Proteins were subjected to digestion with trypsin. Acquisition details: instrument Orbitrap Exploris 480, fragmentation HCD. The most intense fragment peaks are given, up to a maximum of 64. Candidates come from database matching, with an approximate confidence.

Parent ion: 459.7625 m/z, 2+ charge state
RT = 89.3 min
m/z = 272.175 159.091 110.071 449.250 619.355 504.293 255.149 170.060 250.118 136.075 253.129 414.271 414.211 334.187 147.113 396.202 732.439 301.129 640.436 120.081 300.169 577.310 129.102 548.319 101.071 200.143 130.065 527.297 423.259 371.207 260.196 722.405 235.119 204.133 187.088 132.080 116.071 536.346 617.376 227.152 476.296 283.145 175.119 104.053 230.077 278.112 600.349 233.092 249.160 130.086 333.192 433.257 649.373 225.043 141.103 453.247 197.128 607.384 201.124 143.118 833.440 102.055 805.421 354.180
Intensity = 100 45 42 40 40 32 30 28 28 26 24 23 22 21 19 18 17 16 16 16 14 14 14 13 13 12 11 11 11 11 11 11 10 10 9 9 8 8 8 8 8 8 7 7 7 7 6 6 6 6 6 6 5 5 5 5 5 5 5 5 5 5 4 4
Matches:
- WIAVPVHP	very high
Elemental formula: C46H67N11O9
Theoretical neutral mass: 917.5123 Da
Precursor mass error: -2.0 ppm
Explained intensity: 41%
Bonds covered: 6 of 7
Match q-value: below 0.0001
Stretches of unproven order: P5-V6
Peaks accounted for:
110.071 immonium H
116.071 y1
159.091 immonium W
235.119 y2-H2O
253.129 y2
272.175 a2
300.169 b2
334.187 y3-H2O
371.207 b3
433.257 internal VPVH
449.250 y4
548.319 y5
619.355 y6
732.439 y7
Probable co-eluting peptide: HYILQDALYLK (3+), giving y1 147.113, y2 260.196, b2 301.129, b3 414.211, y3 423.259, b4 527.297, y4 536.346, y5 607.384, y6 722.405